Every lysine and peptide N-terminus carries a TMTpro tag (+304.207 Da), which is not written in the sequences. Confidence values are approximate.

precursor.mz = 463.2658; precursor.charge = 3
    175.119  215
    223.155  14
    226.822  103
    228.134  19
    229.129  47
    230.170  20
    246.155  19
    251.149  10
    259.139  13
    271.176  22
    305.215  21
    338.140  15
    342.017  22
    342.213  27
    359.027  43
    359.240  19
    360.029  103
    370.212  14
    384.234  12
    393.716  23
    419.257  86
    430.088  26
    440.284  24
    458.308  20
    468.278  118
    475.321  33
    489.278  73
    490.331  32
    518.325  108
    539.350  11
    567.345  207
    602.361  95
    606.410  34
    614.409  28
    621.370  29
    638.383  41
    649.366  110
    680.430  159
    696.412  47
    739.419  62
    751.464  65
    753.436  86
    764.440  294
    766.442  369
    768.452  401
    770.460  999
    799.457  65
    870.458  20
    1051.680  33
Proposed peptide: NVMHINVTR
ID confidence: 0.99
Modifications: only the fixed ones; Elemental formula: C53[13C]7H103N17[15N]2O16S; Calculated mass: 1386.7726 Da; Precursor mass error: +2.1 ppm; Backbone bonds with an ion: 6 of 8; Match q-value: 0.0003; Residues whose order the peaks leave open: N6-T8
Labelled peaks:
  175.119 y1
  649.366 b3
  518.325 b2
  602.361 y5
  419.257 b1
  489.278 y4
  739.419 y6
  490.331 a2
  621.370 a3
  393.716 b4++
  305.215 intact tag
  870.458 y7
  370.212 y6++
  259.139 y2-NH3

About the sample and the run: The proteins had been digested by trypsin. The instrument in this experiment was Orbitrap Fusion Lumos.